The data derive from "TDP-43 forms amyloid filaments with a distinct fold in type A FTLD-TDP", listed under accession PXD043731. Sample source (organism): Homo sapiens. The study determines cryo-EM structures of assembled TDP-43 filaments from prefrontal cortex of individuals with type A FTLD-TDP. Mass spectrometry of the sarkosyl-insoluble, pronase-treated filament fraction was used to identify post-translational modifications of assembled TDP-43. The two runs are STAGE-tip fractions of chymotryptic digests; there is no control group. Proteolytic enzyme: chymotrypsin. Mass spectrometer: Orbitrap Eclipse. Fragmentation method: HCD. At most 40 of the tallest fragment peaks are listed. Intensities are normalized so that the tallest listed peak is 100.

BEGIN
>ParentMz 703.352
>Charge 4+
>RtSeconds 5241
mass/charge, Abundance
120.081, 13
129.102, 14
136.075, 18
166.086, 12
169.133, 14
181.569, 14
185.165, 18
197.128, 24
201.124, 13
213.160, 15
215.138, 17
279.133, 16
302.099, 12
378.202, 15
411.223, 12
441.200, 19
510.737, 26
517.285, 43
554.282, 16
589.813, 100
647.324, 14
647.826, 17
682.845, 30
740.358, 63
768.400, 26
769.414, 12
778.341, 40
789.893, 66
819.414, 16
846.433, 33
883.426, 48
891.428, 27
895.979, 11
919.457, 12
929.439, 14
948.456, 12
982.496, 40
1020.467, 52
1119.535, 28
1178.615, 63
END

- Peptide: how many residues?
  25 residues long.

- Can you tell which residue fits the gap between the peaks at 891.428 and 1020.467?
  Between the peaks lies a gap of 129.039, matching glutamate (E), for which the residue mass is 129.043.

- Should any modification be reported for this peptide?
  No, none to report.

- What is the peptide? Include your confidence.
  TSNKSMEIEVLVDADPVVDSSQKRY (confidence 99%)

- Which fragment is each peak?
  589.813 (y10^2), 789.893 (y14^2), 740.358 (y13^2), 1178.615 (y10), 1020.467 (b9), 883.426 (y7), 778.341 (b7), 982.496 (y8), 846.433 (y15^2), 682.845 (y12^2), 1119.535 (b10), 891.428 (b8), 510.737 (b9^2), 768.400 (y6), 197.128 (int PV), 136.075 (Y immonium), 185.165 (int VL-CO), 647.826 (y11^2 13C), 213.160 (int VL), 647.324 (y11^2), 169.133 (int PV-CO), 302.099 (int DAD), 411.223 (int DPVV)

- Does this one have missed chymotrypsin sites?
  Total missed: 1 (after L11).